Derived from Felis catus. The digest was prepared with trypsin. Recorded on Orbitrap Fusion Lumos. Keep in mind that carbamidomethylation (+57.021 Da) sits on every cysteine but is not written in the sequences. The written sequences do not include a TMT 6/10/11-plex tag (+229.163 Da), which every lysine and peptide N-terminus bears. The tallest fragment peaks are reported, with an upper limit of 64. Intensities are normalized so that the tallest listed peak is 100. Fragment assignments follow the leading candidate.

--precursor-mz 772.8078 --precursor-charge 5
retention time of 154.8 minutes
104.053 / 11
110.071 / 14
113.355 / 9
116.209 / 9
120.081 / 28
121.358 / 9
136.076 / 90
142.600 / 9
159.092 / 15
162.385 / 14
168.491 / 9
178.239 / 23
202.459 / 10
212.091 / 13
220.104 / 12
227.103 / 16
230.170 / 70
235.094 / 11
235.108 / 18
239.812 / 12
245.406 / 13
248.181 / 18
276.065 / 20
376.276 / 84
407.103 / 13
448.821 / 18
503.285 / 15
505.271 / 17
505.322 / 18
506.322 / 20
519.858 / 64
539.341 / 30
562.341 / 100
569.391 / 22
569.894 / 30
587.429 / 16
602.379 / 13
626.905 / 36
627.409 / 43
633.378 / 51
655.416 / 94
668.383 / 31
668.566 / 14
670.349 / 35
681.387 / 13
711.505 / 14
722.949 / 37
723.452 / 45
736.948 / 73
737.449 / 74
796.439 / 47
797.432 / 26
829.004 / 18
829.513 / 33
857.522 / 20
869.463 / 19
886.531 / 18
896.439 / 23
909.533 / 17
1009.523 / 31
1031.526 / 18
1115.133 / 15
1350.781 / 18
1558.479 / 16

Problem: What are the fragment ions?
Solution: {"y1 +K": 376.276, "y2 +E": 505.322, "y3 +G": 562.341, "y4 +A": 633.378, "y5 +Y": 796.439, "y6 +I": 909.533, "b1 +K": 587.429, "b4^2+ +PVI": 448.821, "b6^2+ +AA": 519.858, "b7^2+ +V": 569.391, "b8^2+ +N[+0.9840]": 626.905, "b9^2+ +G": 655.416, "b10^2+ +Y": 736.948, "b12^2+ +AL": 829.004, "b13^2+ +G": 857.522, "int. YA": 235.108, "int. CD": 276.065, "int. MCD": 407.103, "imm. M": 104.053, "imm. Y": 136.076, "whole tag": 230.170, "b7^2+ 13C": 569.894, "b8^2+ 13C": 627.409, "b10^2+ 13C": 737.449, "b12^2+ 13C": 829.513}

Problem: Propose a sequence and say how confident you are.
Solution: KPVIAAVN[+0.9840]GYALGGGCELAMMCDIIYAGEK - secure

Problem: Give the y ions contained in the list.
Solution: y1, y2, y3, y4, y5 and y6.

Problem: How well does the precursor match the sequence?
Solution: Error in ppm: +0.7 (calculated m/z 772.8073).

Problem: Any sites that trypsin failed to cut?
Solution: No missed cleavages.

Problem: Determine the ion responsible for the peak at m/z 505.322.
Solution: The ion y2 accounts for m/z 505.322: the last 2 residues (EK), charge 1+.